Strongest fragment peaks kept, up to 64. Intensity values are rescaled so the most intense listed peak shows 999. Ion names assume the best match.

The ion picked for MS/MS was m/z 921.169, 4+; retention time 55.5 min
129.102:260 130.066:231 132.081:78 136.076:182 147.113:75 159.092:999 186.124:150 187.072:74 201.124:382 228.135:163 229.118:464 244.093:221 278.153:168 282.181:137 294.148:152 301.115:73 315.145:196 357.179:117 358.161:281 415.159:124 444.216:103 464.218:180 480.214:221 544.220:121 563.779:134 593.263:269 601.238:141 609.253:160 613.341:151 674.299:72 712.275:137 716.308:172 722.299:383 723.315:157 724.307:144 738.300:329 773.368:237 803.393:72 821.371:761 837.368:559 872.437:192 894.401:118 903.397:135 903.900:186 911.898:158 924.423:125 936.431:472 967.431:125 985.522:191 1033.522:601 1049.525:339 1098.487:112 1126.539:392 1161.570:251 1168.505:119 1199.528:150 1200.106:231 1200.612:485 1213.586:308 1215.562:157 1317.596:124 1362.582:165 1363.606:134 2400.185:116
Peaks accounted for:
147.11  y1
294.15  y2
480.21  y4
609.25  y5
738.30  y6
837.37  y7
936.43  y8
1049.53  y9
229.12  b2
358.16  b3
967.43  b8
1199.53  b10
1362.58  b11
903.40  b15²⁺
129.10  y1-H2O
674.30  y6-CH4SO
773.37  y7-CH4SO
872.44  y8-CH4SO
985.52  y9-CH4SO
716.31  b12-H2O²⁺
894.40  b15-H2O²⁺
201.12  a2
244.09  internal GDA
301.12  internal DAN
357.18  internal LQD
136.08  immonium Y
159.09  immonium W
903.90  b15²⁺+i
Match: VEEMVQNHMTYSLQDVGGDANWQLVVEEGEM(+15.99)K
Posterior probability: 0.90
Mods: oxidation on M31 | Chemical formula: C156H241N41O56S3 | Theoretical neutral mass: 3680.6433 Da | Matched intensity: 49% | Bonds covered: 14 of 31 | Source protein: Ceramide transfer protein (CERT1, Q9Y5P4) | Taxon: Homo sapiens | Observed mass: 3680.647 Da

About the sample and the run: The biological source of the sample is Homo sapiens. Peptide fragmentation: HCD.